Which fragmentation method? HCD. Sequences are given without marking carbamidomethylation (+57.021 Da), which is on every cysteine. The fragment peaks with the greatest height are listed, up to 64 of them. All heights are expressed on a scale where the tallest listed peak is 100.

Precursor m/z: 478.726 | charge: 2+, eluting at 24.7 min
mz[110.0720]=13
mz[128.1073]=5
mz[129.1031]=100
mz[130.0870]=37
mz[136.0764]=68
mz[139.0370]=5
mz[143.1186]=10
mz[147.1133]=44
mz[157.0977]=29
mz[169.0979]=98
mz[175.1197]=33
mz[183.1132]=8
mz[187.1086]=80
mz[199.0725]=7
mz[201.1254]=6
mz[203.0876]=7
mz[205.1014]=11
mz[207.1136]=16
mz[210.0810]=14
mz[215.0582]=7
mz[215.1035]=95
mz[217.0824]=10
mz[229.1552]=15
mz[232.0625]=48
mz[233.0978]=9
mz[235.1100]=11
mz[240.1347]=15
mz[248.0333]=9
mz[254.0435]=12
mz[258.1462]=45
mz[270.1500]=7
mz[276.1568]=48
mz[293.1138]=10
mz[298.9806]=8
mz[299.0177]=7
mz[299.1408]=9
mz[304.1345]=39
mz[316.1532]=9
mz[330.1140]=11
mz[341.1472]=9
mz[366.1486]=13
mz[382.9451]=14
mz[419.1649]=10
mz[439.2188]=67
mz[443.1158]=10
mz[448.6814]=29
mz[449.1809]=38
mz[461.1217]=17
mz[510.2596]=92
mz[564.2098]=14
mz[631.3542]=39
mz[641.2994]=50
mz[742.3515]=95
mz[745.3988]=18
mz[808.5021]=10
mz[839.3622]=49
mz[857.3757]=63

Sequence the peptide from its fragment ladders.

Since the precursor at m/z 478.726 has charge 2+, its neutral mass is 955.437 Da.

In the y series, reading runs from the C-terminus and begins at water plus a proton (19.018):
y1 147.1133: +128.0955 = K
y2 276.1568: +129.0435 = E
y3 439.2188: +163.0620 = Y
y4 510.2596: +71.0408 = A
y5 641.2994: +131.0398 = M
y6 742.3515: +101.0521 = T
y7 857.3757: +115.0242 = D
Last y ion to MH+: 99.07 = V

The b ions, taken from the N-terminus, build up from a proton (1.007):
b2 215.1035: +214.0962 = maybe D + V; order not shown
b3 316.1532: +101.0497 = T

The sequence assigned to this spectrum is VDTMAYEK, and its computed mass is 955.432 Da.

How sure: 0.99
Peak identities: y1 at 147.1133, y2 at 276.1568, y3 at 439.2188, y4 at 510.2596, y5 at 641.2994, y6 at 742.3515, y7 at 857.3757, b2 at 215.1035, b3 at 316.1532, y1-H2O at 129.1031, y1-NH3 at 130.0870, y2-H2O at 258.1462, y7-H2O at 839.3622, a2 at 187.1086, internal DT-H2O at 199.0725, internal MA at 203.0876, internal TM-CO at 205.1014, internal AY-CO at 207.1136, internal DT at 217.0824, internal TM at 233.0978, internal AY at 235.1100, internal YE at 293.1138, internal TMA at 304.1345, internal MAY at 366.1486, internal DTMA at 419.1649, imm Y at 136.0764